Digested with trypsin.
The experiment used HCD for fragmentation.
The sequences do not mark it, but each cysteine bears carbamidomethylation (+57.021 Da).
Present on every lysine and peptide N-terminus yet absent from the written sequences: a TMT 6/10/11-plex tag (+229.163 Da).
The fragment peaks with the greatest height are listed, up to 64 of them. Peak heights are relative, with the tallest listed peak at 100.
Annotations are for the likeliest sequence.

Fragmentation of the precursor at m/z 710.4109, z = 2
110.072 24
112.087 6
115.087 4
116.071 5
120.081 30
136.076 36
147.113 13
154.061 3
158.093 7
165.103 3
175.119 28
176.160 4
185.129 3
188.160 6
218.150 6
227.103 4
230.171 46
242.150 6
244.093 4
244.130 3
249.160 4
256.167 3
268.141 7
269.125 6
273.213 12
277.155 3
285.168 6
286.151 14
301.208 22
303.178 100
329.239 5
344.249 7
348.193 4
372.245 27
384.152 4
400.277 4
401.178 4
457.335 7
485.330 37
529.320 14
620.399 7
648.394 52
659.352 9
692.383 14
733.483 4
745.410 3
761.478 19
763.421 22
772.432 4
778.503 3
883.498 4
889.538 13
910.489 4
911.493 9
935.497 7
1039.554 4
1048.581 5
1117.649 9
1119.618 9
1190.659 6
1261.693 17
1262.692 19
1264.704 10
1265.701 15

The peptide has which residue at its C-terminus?
R = arginine.

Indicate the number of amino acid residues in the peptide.
It has 10 residues.

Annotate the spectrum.
112.087 [imm R-NH3], 136.076 [imm Y], 158.093 [y1-NH3], 175.119 [y1], 185.129 [int AL], 230.171 [whole tag], 242.150 [int IQ], 244.093 [int DQ], 249.160 [int LY-CO], 273.213 [a1], 277.155 [int LY], 285.168 [y2-H2O], 286.151 [y2-NH3], 301.208 [b1], 303.178 [y2], 344.249 [a2], 348.193 [int ALY], 372.245 [b2], 401.178 [y3-NH3], 457.335 [a3], 485.330 [b3], 620.399 [a4], 648.394 [b4], 659.352 [y5], 733.483 [a5], 761.478 [b5], 772.432 [y6], 889.538 [b6], 935.497 [y7], 1048.581 [y8], 1117.649 [b8], 1119.618 [y9]

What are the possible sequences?
AALYIQLDQR [high]

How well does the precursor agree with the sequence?
With a calculated m/z of 710.4115, the error comes to -0.8 ppm.

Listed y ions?
y1, y2, y5, y6, y7, y8 and y9.

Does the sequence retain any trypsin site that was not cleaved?
No.